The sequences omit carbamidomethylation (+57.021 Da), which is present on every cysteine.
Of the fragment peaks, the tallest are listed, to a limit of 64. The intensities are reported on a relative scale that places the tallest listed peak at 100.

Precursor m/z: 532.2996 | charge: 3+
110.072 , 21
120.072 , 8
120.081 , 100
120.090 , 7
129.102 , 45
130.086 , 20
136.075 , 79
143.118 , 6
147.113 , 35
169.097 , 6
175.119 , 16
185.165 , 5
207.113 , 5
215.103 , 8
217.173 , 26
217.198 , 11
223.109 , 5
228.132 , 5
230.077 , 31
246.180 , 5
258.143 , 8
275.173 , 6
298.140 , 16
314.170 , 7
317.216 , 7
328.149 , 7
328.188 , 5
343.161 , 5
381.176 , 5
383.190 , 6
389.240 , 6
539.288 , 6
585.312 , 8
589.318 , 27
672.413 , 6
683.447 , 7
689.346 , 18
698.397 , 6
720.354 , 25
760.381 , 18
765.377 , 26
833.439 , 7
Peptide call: KLNITLFPETYQK
How sure: high, 90%
Molecular formula: C75H119N17O21 | Mass error: +0.2 ppm | Share of listed intensity explained: 51% | Observed mass: 1593.877 Da | Order not shown by the fragments: K1-L6, P8-E9, T10-Y11
Fragment ions:
m/z 147.113: y1
m/z 275.173: y2
m/z 539.288: y4
m/z 765.377: y6
m/z 383.190: y6(2+)
m/z 683.447: b6
m/z 129.102: y1-H2O
m/z 130.086: y1-NH3
m/z 258.143: y2-NH3
m/z 328.149: int(PET)
m/z 120.081: imm(F)
m/z 136.075: imm(Y)

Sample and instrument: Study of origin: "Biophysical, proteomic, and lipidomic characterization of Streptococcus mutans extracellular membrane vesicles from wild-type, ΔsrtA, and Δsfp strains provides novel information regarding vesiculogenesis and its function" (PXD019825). The sample was sourced from Streptococcus mutans serotype C. Sample conditions: material: cytoplasmic membrane; medium: Terleckyj defined medium; genotype: srtA deletion. Proteolysis was carried out with trypsin. Measurements were performed with Q Exactive HF as the instrument.